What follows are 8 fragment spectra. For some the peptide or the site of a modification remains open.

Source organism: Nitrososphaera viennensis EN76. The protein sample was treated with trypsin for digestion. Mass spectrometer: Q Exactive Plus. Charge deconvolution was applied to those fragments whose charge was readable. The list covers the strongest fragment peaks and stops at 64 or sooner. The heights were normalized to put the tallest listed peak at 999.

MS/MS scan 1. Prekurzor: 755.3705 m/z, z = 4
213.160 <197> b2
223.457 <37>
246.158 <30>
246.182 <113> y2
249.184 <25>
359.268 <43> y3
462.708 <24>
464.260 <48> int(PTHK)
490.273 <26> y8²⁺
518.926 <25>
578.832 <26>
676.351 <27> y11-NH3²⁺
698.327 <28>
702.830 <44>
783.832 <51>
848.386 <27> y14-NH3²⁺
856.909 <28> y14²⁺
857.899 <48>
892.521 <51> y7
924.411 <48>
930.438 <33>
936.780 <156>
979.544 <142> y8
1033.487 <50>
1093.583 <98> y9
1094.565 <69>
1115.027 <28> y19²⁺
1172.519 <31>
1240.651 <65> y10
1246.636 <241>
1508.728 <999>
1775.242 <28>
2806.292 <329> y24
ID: VIPTHKNC[Carbamidomethyl]GEGLNDDQFNSFEKELVK (0.90)
Modifications: carbamidomethylation on C8
Monoisotopic mass: 3017.4553 Da
Precursor mass error: -0.8 ppm
Share of listed intensity explained: 38%
Protein match: Uncharacterized protein (NVIE_2798, A0A060HUA5)
Residues whose order the peaks leave open: V1-I2, P3-N7, C8-L12, N13-Q16, F20-E23, V25-K26

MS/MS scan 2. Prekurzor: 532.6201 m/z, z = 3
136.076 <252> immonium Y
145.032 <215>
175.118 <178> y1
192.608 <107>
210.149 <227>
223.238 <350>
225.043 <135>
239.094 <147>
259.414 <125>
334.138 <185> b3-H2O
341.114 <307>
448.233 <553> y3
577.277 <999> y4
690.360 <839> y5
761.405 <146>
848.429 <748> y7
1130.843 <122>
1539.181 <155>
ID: TSYLAVLSAIEC[Carbamidomethyl]LR (0.90)
Modifications: carbamidomethylation on C12
Monoisotopic mass: 1594.8389 Da
Precursor mass error: -0.3 ppm
Share of listed intensity explained: 65%
Protein match: L-aspartate dehydrogenase (nadX, A0A060HLV1)
Residues whose order the peaks leave open: T1-L7, S8-A9, C12-L13

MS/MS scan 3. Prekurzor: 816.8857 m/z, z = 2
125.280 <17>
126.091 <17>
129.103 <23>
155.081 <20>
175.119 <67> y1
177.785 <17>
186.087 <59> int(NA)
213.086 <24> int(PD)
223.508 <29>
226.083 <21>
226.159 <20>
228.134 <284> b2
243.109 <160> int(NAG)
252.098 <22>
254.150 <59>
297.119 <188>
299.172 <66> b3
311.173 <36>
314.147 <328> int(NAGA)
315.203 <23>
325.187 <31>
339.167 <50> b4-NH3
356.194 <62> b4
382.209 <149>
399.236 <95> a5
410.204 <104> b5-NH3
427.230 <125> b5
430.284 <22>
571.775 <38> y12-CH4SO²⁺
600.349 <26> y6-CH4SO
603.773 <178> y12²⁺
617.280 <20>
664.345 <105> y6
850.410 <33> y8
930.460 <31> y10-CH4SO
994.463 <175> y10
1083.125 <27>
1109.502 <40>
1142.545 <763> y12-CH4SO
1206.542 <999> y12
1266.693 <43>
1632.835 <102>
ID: LNAGAPDGSADSM[Oxidation]AALR (0.99)
Modifications: oxidation on M13
Monoisotopic mass: 1631.7573 Da
Precursor mass error: -0.3 ppm
Share of listed intensity explained: 80%
Protein match: Uncharacterized protein (NVIE_014250, A0A060HK41)
Residues whose order the peaks leave open: L1-N2, P6-D7, G8-S9, A10-D11, S12-L16

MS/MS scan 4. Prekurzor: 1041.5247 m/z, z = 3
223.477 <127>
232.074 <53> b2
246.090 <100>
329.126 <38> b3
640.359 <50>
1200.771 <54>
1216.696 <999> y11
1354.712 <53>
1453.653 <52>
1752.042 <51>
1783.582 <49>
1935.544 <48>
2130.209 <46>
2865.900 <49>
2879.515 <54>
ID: C[Carbamidomethyl]APPDNKPTPQELANC[Carbamidomethyl]LPYLQAELAALK (0.60)

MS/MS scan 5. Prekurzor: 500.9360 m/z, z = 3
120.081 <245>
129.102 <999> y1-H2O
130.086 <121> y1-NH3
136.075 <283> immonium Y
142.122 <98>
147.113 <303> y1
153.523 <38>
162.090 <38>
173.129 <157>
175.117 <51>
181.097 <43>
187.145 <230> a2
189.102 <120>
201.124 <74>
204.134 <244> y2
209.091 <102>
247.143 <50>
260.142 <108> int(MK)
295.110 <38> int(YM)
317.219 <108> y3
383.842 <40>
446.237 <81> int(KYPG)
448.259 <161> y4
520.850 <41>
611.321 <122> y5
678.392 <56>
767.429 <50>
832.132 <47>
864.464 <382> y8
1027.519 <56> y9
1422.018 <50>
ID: LTMKYPGVYMLGK (0.99)
Modifications: none
Monoisotopic mass: 1499.7880 Da
Precursor mass error: -1.2 ppm
Share of listed intensity explained: 71%
Protein match: FeS cluster assembly protein SufB (sufB, A0A060HPK8)
Residues whose order the peaks leave open: L1-K4, P6-V8

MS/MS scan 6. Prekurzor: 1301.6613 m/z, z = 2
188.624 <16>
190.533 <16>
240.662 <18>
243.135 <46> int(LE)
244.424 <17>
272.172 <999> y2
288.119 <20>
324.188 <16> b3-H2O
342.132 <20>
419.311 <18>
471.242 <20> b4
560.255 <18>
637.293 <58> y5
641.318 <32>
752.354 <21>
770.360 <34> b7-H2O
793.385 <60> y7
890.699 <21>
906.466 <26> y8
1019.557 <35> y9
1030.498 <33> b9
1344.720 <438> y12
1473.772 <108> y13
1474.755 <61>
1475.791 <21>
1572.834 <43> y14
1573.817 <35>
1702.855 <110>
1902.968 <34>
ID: EVLEETSLEVEPIDILGVYSDPR (0.90)
Modifications: none
Monoisotopic mass: 2601.3061 Da
Precursor mass error: +0.7 ppm
Share of listed intensity explained: 80%
Protein match: Putative NUDIX hydrolase (nudF, A0A060HFU6)
Residues whose order the peaks leave open: E1-E4, E5-E9, P12-D14, G17-V18, Y19-D21, P22-R23

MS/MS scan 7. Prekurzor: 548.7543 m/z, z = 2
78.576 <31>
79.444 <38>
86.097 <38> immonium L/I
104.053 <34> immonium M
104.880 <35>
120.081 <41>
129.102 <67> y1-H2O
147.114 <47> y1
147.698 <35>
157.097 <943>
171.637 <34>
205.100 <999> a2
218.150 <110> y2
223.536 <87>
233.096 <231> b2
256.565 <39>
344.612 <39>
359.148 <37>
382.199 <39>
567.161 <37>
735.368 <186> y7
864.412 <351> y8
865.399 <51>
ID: TMEGMESIAK (0.90)
Modifications: none
Monoisotopic mass: 1095.4940 Da
Precursor mass error: +0.0 ppm
Share of listed intensity explained: 58%
Protein match: DUF1428 domain-containing protein (NVIE_014490, A0A060HK66)
Residues whose order the peaks leave open: T1-M2, G4-I8

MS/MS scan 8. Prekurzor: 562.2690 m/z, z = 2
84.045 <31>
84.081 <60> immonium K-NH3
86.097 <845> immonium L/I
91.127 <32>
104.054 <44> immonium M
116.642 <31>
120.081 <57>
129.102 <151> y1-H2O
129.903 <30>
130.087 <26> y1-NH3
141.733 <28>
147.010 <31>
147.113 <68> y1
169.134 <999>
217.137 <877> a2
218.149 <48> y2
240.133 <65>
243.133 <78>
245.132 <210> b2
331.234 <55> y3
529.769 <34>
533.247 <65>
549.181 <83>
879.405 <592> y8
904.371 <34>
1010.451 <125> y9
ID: LMADC[Carbamidomethyl]MALAK (0.99)
Modifications: carbamidomethylation on C5
Monoisotopic mass: 1122.5236 Da
Precursor mass error: -0.1 ppm
Share of listed intensity explained: 66%
Protein match: 3-hydroxybutyryl-CoA dehydratase (NVIE_008340, A0A060HPB6)
Residues whose order the peaks leave open: A3-A7